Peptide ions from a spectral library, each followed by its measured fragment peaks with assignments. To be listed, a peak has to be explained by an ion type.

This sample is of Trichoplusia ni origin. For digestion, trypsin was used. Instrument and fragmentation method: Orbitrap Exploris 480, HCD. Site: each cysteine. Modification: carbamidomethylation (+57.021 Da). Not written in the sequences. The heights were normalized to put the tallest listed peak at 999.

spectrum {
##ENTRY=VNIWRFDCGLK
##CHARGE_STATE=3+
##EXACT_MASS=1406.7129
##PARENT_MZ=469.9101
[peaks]
120.081(993) Imm-F
129.102(520) y1-H2O
130.086(591) y1-NH3
147.113(715) y1
159.092(107) Imm-W
186.124(72) a2
197.092(149) b2-NH3
200.139(377) int NI-CO
214.118(463) b2
218.059(45) int CG
228.135(94) int NI
260.197(98) y2
317.218(99) y3
419.203(61) int RFD
448.226(164) y7^2
477.248(412) y4
532.755(82) y8-NH3^2
541.265(565) y8^2
597.806(536) y9^2
605.284(141) int WRFD
646.315(408) y10-NH3^2
654.829(999) y10^2
878.413(98) y7-NH3
895.445(82) y7
1064.495(65) y8-NH3
1081.522(189) y8
1148.528(50) b9
}
Confidence: 99%

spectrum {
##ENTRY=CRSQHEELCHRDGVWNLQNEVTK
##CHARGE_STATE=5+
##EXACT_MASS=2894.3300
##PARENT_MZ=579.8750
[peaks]
129.102(118) y1-H2O
130.086(100) y1-NH3
147.113(154) y1
159.092(759) Imm-W
201.123(49) int VT
226.083(43) int NE-H2O
230.149(60) y2-H2O
244.093(108) int NE
248.160(317) y2
301.129(42) int WN
335.147(113) b5^2
343.161(82) int NEV
347.229(137) y3
350.685(44) y6-H2O^2
372.150(51) int QNE
399.668(154) b6^2
416.231(44) y7^2
464.190(274) b7^2
476.271(118) y4
504.231(38) a4
520.730(92) b8^2
532.230(101) b4
536.896(54) b12^3
555.904(335) b13^3
573.291(47) y5-NH3
588.927(846) b14^3
590.314(606) y5
600.747(66) b9^2
650.953(285) b15^3
669.288(87) b5
688.968(999) b16^3
700.365(87) y6-H2O
701.347(325) y6-NH3
718.373(467) y6
726.662(170) b17^3
726.995(294) b17^3 isotope
747.329(37) b11^2
798.330(42) b6
804.840(49) b12^2
824.836(39) b13-NH3^2
831.459(178) y7
833.354(180) b13^2
874.376(39) b14-NH3^2
882.887(382) b14^2
975.927(93) b15^2
1032.945(95) b16^2
1033.449(138) b16^2 isotope
}
Confidence: 99%